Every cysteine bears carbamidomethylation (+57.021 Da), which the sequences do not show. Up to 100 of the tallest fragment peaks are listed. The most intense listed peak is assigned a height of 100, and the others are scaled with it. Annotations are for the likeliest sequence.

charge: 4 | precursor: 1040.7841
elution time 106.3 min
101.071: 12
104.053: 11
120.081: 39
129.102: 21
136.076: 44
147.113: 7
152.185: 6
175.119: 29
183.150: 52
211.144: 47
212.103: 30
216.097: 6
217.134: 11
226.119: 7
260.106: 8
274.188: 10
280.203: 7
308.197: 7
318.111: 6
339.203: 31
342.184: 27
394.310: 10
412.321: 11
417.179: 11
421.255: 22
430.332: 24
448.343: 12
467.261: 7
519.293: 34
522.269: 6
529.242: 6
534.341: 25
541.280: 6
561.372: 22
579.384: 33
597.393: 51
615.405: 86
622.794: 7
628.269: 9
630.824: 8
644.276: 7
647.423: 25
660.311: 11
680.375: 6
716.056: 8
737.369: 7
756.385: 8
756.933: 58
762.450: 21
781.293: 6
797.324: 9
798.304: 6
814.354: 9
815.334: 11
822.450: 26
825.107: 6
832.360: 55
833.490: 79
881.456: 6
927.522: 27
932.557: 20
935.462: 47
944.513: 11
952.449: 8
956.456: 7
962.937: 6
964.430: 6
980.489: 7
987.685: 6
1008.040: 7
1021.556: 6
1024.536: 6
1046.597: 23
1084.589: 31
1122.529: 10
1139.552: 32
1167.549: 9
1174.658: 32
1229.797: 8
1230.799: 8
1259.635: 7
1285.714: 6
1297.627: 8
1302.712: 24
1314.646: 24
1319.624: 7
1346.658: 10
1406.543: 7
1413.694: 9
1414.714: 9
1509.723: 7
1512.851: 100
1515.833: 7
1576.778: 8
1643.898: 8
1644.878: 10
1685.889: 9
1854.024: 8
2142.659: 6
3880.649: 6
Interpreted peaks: 175.12 [y(1) +R], 274.19 [y(2) +V], 421.26 [y(3) +F], 534.34 [y(4) +L], 647.42 [y(5) +I], 762.45 [y(6) +D], 833.49 [y(7) +A], 932.56 [y(8) +V], 1046.60 [y(9) +N], 1174.66 [y(10) +Q], 1302.71 [y(11) +Q], 1512.85 [y(13) +PI], 756.93 [y(13)++], 1643.90 [y(14) +M], 822.45 [y(14)++], 1854.02 [y(16) +PI], 927.52 [y(16)++], 260.11 [b(2) +MQ], 832.36 [b(8)], 1139.55 [b(11) +PPL], 529.24 [b(5)-H2O], 644.28 [b(6)-NH3], 814.35 [b(8)-H2O], 815.33 [b(8)-NH3], 1122.53 [b(11)-NH3], 183.15 [int PL-CO], 211.14 [int PL], 212.10 [int NP], 216.10 [int QS], 226.12 [int QP], 308.20 [int PPL], 339.20 [int QPI], 342.18 [int PIM], 417.18 [int PFGD], 467.26 [int PIQQ], 519.29 [int PPLPN], 628.27 [int PNPFGD], 680.38 [int PIQQNV], 101.07 [imm. Q], 104.05 [imm. M], 120.08 [imm. F]
Candidate: MQSSINGNPPLPNPFGDPNLSQPIMPIQQNVADILFVR picked at isotope +1
Probability: 90%
Modified residues: none | Formula: C185H292N50O55S2 | Calculated monoisotopic mass: 4158.1031 Da | Intensity explained: 57% | Bonds covered: 17 of 37 | Measured neutral mass: 4159.107 Da (M+1 peak)

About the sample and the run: Sample origin: Homo sapiens. Experimental condition: material: kidney tissue; method: LC-MS/MS, Q Exactive HF. Enzyme: trypsin. Ion dissociation was performed by HCD.